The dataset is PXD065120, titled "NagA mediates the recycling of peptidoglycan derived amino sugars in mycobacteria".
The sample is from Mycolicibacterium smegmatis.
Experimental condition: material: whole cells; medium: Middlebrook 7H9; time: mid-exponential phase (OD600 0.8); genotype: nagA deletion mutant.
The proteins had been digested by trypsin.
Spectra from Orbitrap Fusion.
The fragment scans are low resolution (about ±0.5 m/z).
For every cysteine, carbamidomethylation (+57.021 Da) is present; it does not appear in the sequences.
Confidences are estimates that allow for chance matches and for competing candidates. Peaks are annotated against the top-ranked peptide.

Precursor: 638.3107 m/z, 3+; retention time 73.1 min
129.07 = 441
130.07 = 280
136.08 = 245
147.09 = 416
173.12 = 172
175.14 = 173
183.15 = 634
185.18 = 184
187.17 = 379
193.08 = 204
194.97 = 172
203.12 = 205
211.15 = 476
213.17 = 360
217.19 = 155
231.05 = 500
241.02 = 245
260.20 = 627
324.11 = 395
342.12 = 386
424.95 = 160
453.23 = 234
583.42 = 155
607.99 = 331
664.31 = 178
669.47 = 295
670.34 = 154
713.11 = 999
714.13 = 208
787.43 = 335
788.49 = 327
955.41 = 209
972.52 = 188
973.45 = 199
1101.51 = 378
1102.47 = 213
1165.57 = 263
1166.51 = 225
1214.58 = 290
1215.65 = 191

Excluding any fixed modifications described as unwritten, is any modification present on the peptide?
None.

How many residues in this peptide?
Peptide length = 15 residues.

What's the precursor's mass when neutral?
Applying (m/z − 1.00728) × 3 yields 1911.910 Da.

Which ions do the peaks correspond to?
{"147.09": "y1", "260.20": "y2", "972.52": "y7", "1101.51": "y8", "1214.58": "y9", "607.99": "y9++", "664.31": "y10++", "713.11": "y11++", "129.07": "y1-H2O", "955.41": "y7-NH3", "241.02": "b2-H2O", "342.12": "b3-H2O", "231.05": "a2", "136.08": "imm Y", "1102.47": "y8 M+1", "1215.65": "y9 M+1"}

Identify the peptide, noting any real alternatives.
EETEPLLEYYRDDLK, probability 0.99

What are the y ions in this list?
y1, y2, y7, y8, y9, y10 and y11.

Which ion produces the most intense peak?
That's y11++ at m/z 713.11, in other words the last 11 residues (PLLEYYRDDLK), charge 2+.